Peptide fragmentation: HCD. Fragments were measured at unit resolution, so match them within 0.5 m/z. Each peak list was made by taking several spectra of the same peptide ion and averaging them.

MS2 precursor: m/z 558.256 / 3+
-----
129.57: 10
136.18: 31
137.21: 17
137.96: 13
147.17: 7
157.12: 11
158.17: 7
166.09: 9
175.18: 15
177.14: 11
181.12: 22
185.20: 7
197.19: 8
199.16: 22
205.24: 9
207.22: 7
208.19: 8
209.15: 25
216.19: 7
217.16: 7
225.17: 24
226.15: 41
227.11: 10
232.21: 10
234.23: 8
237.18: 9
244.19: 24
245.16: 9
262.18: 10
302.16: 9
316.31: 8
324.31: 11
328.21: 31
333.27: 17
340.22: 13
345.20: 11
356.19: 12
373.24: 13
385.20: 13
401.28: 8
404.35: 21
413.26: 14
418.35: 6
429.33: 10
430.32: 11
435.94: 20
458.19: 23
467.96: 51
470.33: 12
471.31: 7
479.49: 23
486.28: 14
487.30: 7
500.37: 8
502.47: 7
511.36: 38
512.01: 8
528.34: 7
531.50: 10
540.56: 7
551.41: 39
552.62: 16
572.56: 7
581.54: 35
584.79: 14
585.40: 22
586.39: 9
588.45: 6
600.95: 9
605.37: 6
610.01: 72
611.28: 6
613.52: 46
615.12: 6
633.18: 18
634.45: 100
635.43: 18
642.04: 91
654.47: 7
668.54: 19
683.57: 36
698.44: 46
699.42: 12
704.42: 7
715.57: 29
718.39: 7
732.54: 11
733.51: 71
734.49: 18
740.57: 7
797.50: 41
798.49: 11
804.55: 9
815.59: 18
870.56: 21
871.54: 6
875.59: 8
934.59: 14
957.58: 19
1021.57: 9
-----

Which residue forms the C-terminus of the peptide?
R, that is, arginine.

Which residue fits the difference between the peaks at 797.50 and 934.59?
A residue mass of 137.06, that of histidine (H), matches the observed gap of 137.09.

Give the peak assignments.
175.18 y1; 216.19 a2; 226.15 b2-H2O; 232.21 y2; 244.19 b2; 333.27 y3; 373.24 b3-H2O; 404.35 y4; 467.96 y8²⁺; 502.47 y9-H2O²⁺; 511.36 y9²⁺; 551.41 y5; 584.79 y10²⁺; 613.52 y11²⁺; 634.45 b6-H2O; 642.04 y12²⁺; 698.44 y6; 699.42 y6+i; 715.57 y13²⁺; 797.50 y7; 798.49 y7+i; 934.59 y8; 1021.57 y9

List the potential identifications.
ENFGGFSHVM[+15.9949]FATGR
Estimated probability: 99%